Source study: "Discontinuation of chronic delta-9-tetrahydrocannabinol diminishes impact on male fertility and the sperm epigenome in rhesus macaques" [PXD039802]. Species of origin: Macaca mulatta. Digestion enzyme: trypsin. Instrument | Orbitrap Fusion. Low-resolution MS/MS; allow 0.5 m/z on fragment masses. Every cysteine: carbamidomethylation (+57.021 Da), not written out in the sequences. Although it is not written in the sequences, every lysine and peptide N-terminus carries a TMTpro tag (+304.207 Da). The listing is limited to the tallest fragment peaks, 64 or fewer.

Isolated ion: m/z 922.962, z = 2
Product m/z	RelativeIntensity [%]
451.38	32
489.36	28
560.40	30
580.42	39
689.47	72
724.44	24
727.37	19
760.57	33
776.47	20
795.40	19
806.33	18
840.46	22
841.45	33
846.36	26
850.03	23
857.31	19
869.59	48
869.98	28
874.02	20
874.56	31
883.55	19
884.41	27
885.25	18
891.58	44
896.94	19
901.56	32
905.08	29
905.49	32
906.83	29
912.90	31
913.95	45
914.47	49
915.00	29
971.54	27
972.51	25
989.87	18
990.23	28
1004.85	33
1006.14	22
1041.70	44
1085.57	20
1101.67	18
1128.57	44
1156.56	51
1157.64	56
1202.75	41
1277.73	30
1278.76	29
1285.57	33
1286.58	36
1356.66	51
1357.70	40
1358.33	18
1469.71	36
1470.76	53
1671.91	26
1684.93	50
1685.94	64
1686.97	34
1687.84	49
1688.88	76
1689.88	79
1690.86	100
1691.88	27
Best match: ALAEGQSCGVYTER
ID confidence: 99%
Not ruled out: none close
Modified residues: only the fixed ones | Molecular formula: C71[13C]7H126N20[15N]2O27S | Calculated monoisotopic mass: 1843.9059 Da | Protein match: Insulin-like growth factor-binding protein 5 (IGFBP5, F6YKJ0) | Position in protein: 60-73 | Organism: Macaca mulatta | Cleavage: one end was not made by the enzyme | Order not fixed by the main ion series: G5-Q6, G9-V10, Y11-R14
Interpreted peaks:
mz,ion
724.44,y6
884.41,y7
971.54,y8
1156.56,y10
1285.57,y11
1356.66,y12
1469.71,y13
489.36,b2
560.40,b3
689.47,b4
874.56,b6
1277.73,b10
913.95,p-H2O^2
885.25,y7 13C
1278.76,b10 13C
1357.70,y12 13C